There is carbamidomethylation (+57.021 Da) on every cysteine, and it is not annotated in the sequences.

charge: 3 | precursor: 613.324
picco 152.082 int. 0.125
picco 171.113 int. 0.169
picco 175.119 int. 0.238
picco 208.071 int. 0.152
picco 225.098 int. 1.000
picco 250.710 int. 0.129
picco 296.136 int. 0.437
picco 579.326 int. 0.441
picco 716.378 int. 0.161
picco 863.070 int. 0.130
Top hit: SHAIGLGQMNLHGYLAR (90%)
Theoretical neutral mass: 1836.9417 Da; Share of listed intensity explained: 82%; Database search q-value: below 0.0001
Explained peaks:
- 171.113: int(IG)
- 175.119: y1
- 225.098: b2
- 296.136: b3
- 579.326: b6
- 716.378: y6

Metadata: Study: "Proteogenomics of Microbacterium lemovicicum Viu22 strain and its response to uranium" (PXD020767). The specimen is from Microbacterium sp. LEw-1055. The proteins were cleaved with trypsin. These spectra were measured on Q Exactive HF.